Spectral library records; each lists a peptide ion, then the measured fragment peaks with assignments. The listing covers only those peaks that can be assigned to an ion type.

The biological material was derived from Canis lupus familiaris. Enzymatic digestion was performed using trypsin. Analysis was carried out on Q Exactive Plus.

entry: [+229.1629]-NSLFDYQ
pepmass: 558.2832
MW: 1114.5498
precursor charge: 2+
#	M/Z	RelativeIntensity	ion
1	101.071	11	Imm-Q
2	120.081	56	Imm-F
3	136.076	100	Imm-Y
4	147.076	65	y1
5	230.170	70	tag ion
6	293.113	4	y2-17
7	310.140	8	y2
8	344.214	12	b1
9	403.252	8	a2
10	431.245	30	b2
11	516.336	10	a3
12	544.328	26	b3
13	663.399	4	a4
14	691.400	8	b4
15	806.424	59	b5
Certainty: almost certain, 98%

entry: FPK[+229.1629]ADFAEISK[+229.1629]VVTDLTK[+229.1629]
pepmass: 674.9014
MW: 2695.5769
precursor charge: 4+
#	M/Z	RelativeIntensity	ion
1	120.081	100	Imm-F
2	191.118	4	internal-FA-28
3	217.133	4	a2
4	219.112	4	internal-FA
5	230.170	49	tag ion
6	301.695	4	b3^2
7	376.275	33	y1
8	386.218	4	b5-17^2
9	394.727	9	b5^2
10	445.296	5	internal-SK[+229.1629]
11	477.324	15	y2
12	494.771	7	b7-18^2
13	526.354	5	internal-PK[+229.1629]A
14	590.407	10	y3
15	641.382	10	internal-PK[+229.1629]AD
16	705.434	7	y4
17	724.958	13	y9^2
18	771.426	20	b5-17
19	781.501	8	y10^2
20	788.451	7	b5
21	806.483	14	y5
22	846.018	8	y11^2
23	859.493	4	internal-PK[+229.1629]ADFA
24	881.540	9	y12^2
25	905.554	7	y6
26	955.067	4	y13^2
Certainty: almost certain, 99%

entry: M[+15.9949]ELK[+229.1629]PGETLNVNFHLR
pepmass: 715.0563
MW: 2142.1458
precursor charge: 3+
#	M/Z	RelativeIntensity	ion
1	102.056	4	Imm-E
2	110.072	25	Imm-H
3	120.081	7	Imm-F
4	175.119	11	y1
5	213.087	4	b2-64
6	230.170	100	tag ion
7	249.091	6	a2
8	277.085	8	b2
9	374.215	4	b4^2
10	572.331	4	y4
11	686.365	7	y5
12	747.432	5	b4
13	785.435	3	y6
14	877.506	5	y13^2
15	899.479	10	y7
16	995.560	9	y8-17
17	1012.563	4	y8
18	1396.727	9	y12
Certainty: almost certain, 99%

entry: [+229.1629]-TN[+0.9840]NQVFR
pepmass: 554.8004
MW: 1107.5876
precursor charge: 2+
#	M/Z	RelativeIntensity	ion
1	101.071	10	Imm-Q
2	112.087	7	Imm-R-17
3	120.081	23	Imm-F
4	158.092	11	y1-17
5	175.119	38	y1
6	230.170	100	tag ion
7	303.222	6	a1
8	305.159	8	y2-17
9	331.216	7	b1
10	446.244	30	b2
11	560.283	7	b3
12	646.332	5	y5-17
13	663.357	34	y5
14	688.345	15	b4
15	778.386	8	y6
16	787.412	5	b5
Certainty: almost certain, 99%

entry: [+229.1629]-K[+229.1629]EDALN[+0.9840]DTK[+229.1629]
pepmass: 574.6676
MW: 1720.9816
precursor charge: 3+
#	M/Z	RelativeIntensity	ion
1	102.055	5	Imm-E
2	230.170	100	tag ion
3	358.738	3	b2^2
4	376.276	43	y1
5	416.253	38	b3^2
6	451.772	7	b4^2
7	477.324	19	y2
8	508.315	6	b5^2
9	565.827	17	b6^2
10	592.351	13	y3
11	623.341	7	b7^2
12	665.348	12	b8-17^2
13	707.376	11	y4
14	831.500	5	b3
15	891.500	5	y6
Certainty: almost certain, 99%

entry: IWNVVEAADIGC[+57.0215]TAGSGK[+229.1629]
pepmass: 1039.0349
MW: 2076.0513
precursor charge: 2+
#	M/Z	RelativeIntensity	ion
1	159.092	31	Imm-W
2	230.170	84	tag ion
3	272.175	26	a2
4	300.172	61	b2
5	313.186	25	internal-NVV
6	376.277	33	y1
7	400.198	27	internal-WNV
8	414.214	88	b3
9	433.297	23	y2
10	485.284	19	a4
11	513.282	33	b4
12	520.325	22	y3
13	577.354	37	y4
14	648.385	29	y5
15	749.427	20	y6
16	909.464	26	y7
17	966.487	100	y8
18	998.501	9	b9
19	1079.568	41	y9
20	1194.587	42	y10
21	1265.635	40	y11
22	1336.661	34	y12
23	1465.719	40	y13
24	1564.760	28	y14
Certainty: almost certain, 99%